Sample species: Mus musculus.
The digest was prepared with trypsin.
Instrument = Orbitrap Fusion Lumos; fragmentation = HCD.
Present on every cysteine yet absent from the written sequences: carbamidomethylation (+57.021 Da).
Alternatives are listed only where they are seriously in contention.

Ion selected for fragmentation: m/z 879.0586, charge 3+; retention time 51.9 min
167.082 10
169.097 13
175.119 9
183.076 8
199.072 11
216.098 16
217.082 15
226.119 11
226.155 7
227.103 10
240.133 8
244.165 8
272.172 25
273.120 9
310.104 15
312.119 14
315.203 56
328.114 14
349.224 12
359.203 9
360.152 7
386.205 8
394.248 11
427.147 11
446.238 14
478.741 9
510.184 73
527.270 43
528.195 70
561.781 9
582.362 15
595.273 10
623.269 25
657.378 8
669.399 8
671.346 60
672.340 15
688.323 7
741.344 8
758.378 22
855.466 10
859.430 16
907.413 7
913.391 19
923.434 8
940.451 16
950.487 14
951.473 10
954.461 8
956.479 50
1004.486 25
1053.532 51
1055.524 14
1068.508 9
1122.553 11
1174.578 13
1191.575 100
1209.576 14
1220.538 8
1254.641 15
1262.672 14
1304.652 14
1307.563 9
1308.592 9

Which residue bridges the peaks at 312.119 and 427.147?
Observed difference: 115.028. Matching residue: aspartate (D). Residue mass: 115.027.

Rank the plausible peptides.
[Gln->pyro-Glu]-QAEDTISNASSQLSS[Phospho]PPTSPQSSPR (98%)

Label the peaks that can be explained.
  175.119 y1
  183.076 b2
  199.072 int DT-H2O
  216.098 int SQ
  217.082 int DT
  226.119 int PQ
  272.172 y2
  273.120 int SNA
  312.119 b3
  359.203 y3
  360.152 int SNAS
  386.205 int ISNA
  427.147 b4
  446.238 y4
  478.741 y9 2+
  510.184 b5-H2O
  527.270 y10 2+
  528.195 b5
  561.781 y11-H3PO4 2+
  623.269 b6-H2O
  671.346 y6
  741.344 y7-NH3
  758.378 y7
  859.430 y8
  913.391 b9
  956.479 y9
  1053.532 y10
  1122.553 y11-H3PO4
  1209.576 y12-H3PO4
  1220.538 y11
  1307.563 y12

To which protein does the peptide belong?
Rap guanine nucleotide exchange factor 2 (Rapgef2, Q8CHG7), residues 1101 to 1125.

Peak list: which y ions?
y1, y2, y3, y4, y6, y7, y8, y9, y10, y11 and y12.

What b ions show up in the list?
b2, b3, b4, b5 and b9.

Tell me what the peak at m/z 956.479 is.
The ion at m/z 956.479 is y9, corresponding to the last 9 residues (PTSPQSSPR), charge 1+.